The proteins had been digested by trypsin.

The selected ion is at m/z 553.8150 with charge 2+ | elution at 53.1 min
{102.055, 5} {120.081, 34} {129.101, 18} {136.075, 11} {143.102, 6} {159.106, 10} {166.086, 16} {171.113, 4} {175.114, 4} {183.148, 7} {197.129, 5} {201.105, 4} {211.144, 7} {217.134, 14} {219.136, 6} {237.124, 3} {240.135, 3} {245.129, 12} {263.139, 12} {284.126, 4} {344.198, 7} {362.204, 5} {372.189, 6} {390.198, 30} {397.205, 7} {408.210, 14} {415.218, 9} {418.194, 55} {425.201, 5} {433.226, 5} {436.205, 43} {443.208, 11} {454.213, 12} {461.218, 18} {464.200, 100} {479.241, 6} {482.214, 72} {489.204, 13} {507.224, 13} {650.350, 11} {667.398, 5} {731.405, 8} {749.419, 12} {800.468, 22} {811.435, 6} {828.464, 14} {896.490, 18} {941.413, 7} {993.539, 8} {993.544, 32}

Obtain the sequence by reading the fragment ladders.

Precursor neutral mass is 1105.615 Da (m/z 553.8150, charge state 2+).

y series, reading in from the C-terminus, initial value water plus a proton (19.018):
y1 166.086: +147.068 = F
y 650.350: +484.264 = a stretch of undetermined residues
y 749.419: +99.069 = V
y 896.490: +147.071 = F
y 993.539: +97.049 = P
Delta mass, final y ion to intact peptide (MH+): 113.08 = L/I

b series from the N-terminal end, starting value H+ (1.007):
b2 211.144: +210.137 = tentatively L/I + P, order unknown
b 828.464: +617.320 = a stretch of undetermined residues
From the last b ion to the whole peptide (MH+ - H2O): 260.15 = tentatively F + L/I, order unknown

Given the precursor mass, the b ion at 828.464 and the y ion at 650.350 break bonds that are 371.18 apart: a stretch of undetermined residues
Given the precursor mass, the b ion at 828.464 and the y ion at 166.086 break bonds that are 113.08 apart: L/I

Together the steps give LPFV{371.18}LF, with each open stretch written as its mass. Any L could be I.

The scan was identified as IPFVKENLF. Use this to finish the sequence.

371.18: KEN, 371.180 by calculation
Whole peptide: calculated 1105.617 Da, measured 1105.615.

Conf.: confident
Annotation:
  102.055 E immonium
  120.081 F immonium
  166.086 y1
  183.148 a2
  211.144 b2
  650.350 y5
  731.405 y6-H2O
  749.419 y6
  800.468 a7
  811.435 b7-NH3
  828.464 b7
  896.490 y7
  993.539 y8